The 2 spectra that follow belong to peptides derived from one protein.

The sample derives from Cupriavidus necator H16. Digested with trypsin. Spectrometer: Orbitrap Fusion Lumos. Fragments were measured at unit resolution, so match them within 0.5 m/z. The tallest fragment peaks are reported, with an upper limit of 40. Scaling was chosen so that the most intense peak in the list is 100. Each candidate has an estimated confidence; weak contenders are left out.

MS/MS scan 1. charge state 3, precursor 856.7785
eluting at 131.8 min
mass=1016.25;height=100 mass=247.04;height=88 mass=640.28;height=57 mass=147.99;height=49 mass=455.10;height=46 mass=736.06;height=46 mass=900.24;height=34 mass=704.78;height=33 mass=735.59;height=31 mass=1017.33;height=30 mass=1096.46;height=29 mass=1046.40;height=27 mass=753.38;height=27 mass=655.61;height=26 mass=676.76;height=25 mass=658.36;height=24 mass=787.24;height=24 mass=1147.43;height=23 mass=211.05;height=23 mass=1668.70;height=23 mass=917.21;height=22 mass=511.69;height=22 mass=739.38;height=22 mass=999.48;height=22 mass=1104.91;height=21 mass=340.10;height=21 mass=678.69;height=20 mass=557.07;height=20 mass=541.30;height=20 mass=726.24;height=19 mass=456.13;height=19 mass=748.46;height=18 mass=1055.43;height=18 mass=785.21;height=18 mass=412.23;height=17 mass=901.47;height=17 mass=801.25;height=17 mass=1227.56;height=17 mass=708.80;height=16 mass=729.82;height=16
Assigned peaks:
147.99,y(1) +E
247.04,y(2) +V
658.36,y(6)
787.24,y(7) +E
900.24,y(8) +I
999.48,y(9) +V
917.21,b(9)
1016.25,b(10) +V
557.07,b(11)^2 +P
678.69,b(13)^2 +LE
736.06,b(14)^2 +D
1668.70,b(16) +VV
1055.43,b(20)^2
1104.91,b(21)^2 +V
640.28,y(6)-18
1046.40,b(20)-18^2
785.21,b(15)^2 or b(8)-17
1017.33,b(10) 13C
Best hit: TGSSGFHQDVPLEDVVIEKAVIVE
Posterior probability: 99%

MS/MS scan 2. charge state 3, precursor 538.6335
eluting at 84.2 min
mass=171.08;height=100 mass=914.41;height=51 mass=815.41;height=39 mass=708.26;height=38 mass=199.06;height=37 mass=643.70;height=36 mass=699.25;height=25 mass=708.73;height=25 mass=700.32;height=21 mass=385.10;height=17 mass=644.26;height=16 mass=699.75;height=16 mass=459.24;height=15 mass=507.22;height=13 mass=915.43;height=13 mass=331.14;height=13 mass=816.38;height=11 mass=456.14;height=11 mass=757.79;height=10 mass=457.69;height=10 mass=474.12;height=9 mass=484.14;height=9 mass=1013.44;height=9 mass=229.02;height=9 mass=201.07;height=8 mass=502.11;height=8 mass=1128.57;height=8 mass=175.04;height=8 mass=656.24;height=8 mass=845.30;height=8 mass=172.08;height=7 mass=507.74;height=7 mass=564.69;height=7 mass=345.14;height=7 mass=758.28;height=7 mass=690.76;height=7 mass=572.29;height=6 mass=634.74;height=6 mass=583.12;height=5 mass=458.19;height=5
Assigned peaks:
175.04,y(1) +R
331.14,y(3) +GV
459.24,y(4) +K
572.29,y(5) +I
815.41,y(7) +DQ
1013.44,y(9) +VV
507.22,y(9)^2
1128.57,y(10) +D
564.69,y(10)^2
643.70,y(12)^2 +GT
708.26,y(13)^2 +E
757.79,y(14)^2 +V
199.06,b(2) +VV
385.10,b(4) +EG
634.74,y(12)-18^2
583.12,b(6)-18
171.08,a(2)
457.69,y(8)^2 or b(9)^2
699.75,y(13)-17^2 or y(13)-18^2
914.41,b(9) or y(8)
816.38,y(7) 13C
Best hit: VVEGTDVVDQIKGVR
Posterior probability: 99%

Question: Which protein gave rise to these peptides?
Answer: Peptidyl-prolyl cis-trans isomerase (ppiB, Q0KCB2).

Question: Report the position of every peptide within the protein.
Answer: VVEGTDVVDQIKGVR (128-142), TGSSGFHQDVPLEDVVIEKAVIVE (143-166).

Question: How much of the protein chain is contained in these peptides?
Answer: 23%, that is 39 of 166 residues.